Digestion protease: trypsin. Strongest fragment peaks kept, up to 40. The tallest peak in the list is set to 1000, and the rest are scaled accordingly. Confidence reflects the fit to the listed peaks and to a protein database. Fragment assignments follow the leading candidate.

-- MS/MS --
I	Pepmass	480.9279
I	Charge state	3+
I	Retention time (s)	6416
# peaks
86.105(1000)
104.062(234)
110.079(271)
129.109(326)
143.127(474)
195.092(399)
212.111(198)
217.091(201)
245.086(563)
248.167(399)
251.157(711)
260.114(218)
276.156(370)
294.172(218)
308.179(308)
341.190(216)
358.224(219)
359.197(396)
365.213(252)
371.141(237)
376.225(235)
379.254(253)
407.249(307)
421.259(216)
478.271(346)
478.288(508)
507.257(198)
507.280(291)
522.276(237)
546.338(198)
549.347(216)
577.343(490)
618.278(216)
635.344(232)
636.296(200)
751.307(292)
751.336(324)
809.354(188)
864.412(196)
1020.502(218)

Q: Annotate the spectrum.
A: 376.225 [y(3)]; 507.257 [y(4)]; 636.296 [y(5)]; 751.336 [y(6)]; 864.412 [y(7)]; 1020.502 [y(9)]; 421.259 [b(4)]; 478.271 [b(5)]; 577.343 [b(6)]; 359.197 [y(3)-NH3]; 549.347 [a(6)]

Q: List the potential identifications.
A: AVIHGVIDEMQTK 99%

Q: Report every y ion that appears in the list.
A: y3, y4, y5, y6, y7 and y9.